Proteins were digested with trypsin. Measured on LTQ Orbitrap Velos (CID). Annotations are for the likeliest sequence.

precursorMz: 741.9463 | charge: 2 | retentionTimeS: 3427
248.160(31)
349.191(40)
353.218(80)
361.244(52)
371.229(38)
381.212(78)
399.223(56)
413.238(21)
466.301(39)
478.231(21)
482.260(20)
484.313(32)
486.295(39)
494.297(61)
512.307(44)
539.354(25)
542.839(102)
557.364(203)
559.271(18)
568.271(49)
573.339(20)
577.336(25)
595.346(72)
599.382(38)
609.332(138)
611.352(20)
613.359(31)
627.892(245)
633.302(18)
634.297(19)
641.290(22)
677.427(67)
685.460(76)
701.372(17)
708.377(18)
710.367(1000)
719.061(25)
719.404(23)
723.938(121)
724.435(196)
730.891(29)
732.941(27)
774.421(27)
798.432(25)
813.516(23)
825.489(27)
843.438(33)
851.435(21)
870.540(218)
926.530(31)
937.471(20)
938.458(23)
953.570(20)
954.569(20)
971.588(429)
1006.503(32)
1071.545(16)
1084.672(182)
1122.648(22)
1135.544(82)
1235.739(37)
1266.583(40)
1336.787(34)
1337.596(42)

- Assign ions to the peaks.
  248.160 (y_2+), 361.244 (y_3+), 557.364 (y_5+), 685.460 (y_6+), 813.516 (y_7+), 870.540 (y_8+), 971.588 (y_9+), 486.295 (y_9++), 1084.672 (y_10+), 542.839 (y_10++), 599.382 (y_11++), 627.892 (y_12++), 677.427 (y_13++), 399.223 (b_4+), 512.307 (b_5+), 613.359 (b_6+), 798.432 (b_8+), 926.530 (b_9+), 1122.648 (b_11+), 1235.739 (b_12+), 1336.787 (b_13+), 539.354 (y_5-H2O+), 953.570 (y_9-H2O+), 954.569 (y_9-NH3+), 381.212 (b_4-H2O+), 494.297 (b_5-H2O+), 595.346 (b_6-H2O+), 371.229 (a_4+), 484.313 (a_5+), 732.941 (precursor-H2O++)

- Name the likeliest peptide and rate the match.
  EVGLITGQKPVLTK - 0.99

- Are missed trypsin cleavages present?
  There are none.